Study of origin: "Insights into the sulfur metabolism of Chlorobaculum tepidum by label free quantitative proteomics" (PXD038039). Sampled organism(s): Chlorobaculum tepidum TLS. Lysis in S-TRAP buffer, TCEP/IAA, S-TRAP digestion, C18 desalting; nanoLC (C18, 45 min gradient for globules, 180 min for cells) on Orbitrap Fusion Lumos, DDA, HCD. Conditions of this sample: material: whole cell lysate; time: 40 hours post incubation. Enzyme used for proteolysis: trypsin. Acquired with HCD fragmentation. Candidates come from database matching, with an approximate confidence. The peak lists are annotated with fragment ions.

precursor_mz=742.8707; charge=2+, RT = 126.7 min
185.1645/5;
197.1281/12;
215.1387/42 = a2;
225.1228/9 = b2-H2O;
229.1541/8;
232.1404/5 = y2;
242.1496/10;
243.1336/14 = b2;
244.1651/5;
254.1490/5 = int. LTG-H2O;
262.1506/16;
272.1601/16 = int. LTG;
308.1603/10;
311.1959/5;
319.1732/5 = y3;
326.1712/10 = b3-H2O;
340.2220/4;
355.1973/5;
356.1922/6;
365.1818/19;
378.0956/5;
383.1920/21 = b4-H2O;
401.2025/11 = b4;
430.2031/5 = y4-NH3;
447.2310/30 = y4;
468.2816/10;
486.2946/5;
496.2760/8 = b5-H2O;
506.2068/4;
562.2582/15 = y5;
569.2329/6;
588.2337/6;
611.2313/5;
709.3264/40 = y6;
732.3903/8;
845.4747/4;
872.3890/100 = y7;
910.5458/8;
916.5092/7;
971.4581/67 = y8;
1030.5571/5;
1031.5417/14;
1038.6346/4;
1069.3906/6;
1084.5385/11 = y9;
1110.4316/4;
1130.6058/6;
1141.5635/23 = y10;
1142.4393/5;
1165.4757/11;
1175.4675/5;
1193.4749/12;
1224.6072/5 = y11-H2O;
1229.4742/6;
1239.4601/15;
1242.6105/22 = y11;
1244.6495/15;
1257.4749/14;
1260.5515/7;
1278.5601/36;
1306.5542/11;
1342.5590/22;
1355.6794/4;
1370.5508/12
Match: ELTGLVYFDQSGR, 99%
Mods: none
Molecular formula: C66H101N17O22
Theoretical neutral mass: 1483.7307 Da
Mass error: -2.6 ppm
Explained intensity: 55%
Bond coverage: 10 of 12
Order not shown by the fragments: E1-L2, G12-R13